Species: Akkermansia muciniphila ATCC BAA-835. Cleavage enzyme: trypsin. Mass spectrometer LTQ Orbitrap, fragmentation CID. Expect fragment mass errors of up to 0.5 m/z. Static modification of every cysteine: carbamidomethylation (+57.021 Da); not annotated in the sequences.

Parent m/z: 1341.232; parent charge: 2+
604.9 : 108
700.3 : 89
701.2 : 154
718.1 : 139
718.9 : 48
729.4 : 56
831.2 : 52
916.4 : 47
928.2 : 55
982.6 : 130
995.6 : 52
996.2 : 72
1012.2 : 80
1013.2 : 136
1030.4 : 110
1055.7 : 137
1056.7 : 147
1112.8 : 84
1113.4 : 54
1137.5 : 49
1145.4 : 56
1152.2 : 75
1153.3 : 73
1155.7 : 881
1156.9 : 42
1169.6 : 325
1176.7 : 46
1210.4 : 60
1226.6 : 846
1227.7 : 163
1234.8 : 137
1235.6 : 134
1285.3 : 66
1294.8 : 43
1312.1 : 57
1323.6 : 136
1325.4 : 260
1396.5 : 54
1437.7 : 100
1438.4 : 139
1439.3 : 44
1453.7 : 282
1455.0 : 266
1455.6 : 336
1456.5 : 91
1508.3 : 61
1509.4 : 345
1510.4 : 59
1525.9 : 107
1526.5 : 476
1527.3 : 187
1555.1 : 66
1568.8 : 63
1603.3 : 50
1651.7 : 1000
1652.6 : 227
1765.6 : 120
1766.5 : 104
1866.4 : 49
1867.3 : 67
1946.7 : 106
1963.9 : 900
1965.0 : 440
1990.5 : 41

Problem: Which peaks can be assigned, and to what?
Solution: b_6-H2O+ (700.3), b_6-NH3+ (701.2), b_6+ (718.1), y_6+ (729.4), b_8+ (916.4), y_19++ (982.6), b_9-H2O+ (1012.2), b_9-NH3+ (1013.2), b_9+ (1030.4), y_20++ (1055.7), y_10-H2O+ (1137.5), y_10+ (1155.7), y_22++ (1169.6), b_11-H2O+ (1210.4), y_11+ (1226.6), y_11+ isotope (1227.7), y_23++ (1234.8), b_12+ (1285.3), y_12+ (1325.4), y_13+ (1396.5), b_14-H2O+ (1437.7), y_14+ (1453.7), b_14+ (1455.6), b_14+ isotope (1456.5), b_15+ (1526.5), y_16+ (1651.7), y_16+ isotope (1652.6), y_17+ (1765.6), y_17+ isotope (1766.5), y_19+ (1963.9), y_19+ isotope (1965.0)

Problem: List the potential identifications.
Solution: VLMLNFPTNPTGAVAPVETLQEIAR
P(correct): 90%